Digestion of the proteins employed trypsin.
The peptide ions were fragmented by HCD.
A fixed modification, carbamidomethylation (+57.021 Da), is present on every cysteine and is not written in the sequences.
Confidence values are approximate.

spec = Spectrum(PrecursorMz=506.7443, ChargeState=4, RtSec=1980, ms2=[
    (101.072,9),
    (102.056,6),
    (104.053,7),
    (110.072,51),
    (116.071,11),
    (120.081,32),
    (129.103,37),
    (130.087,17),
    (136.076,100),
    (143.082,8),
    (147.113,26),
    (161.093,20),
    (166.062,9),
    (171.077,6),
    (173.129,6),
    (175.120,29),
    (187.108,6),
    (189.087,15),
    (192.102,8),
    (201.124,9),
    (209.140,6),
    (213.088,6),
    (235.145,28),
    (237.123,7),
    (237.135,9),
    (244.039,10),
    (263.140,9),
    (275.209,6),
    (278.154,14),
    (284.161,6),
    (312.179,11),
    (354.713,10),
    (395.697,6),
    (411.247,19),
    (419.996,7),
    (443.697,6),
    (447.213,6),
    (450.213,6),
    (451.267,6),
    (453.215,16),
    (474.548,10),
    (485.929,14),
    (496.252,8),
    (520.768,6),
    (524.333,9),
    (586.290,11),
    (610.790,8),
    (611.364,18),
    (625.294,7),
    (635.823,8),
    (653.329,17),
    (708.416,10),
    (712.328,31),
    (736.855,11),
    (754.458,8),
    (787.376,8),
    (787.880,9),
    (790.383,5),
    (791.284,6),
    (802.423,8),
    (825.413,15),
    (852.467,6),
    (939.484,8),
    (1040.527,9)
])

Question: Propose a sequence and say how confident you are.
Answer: VYTSTSDVMTHENFHKK (confidence 0.99)

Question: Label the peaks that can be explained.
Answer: 136.08 (Imm-Y), 110.07 (Imm-H), 129.10 (y1-H2O), 120.08 (Imm-F), 235.15 (a2), 147.11 (y1), 161.09 (internal TS-CO), 130.09 (y1-NH3), 189.09 (internal TS), 736.86 (y12^2+), 586.29 (y9^2+), 263.14 (b2), 787.88 (y13^2+ iso1), 1040.53 (y8), 802.42 (y6), 635.82 (y10^2+), 787.38 (y13^2+), 939.48 (y7), 104.05 (Imm-M), 171.08 (internal TS-H2O), 520.77 (y8^2+), 102.06 (Imm-E), 275.21 (y2)

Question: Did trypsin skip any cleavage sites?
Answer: Yes, 1; the enzyme did not cut after K16.

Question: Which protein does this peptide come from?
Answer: Zinc finger protein castor homolog 1 (CASZ1, Q86V15), residues 561 to 577.

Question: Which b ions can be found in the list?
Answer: b2.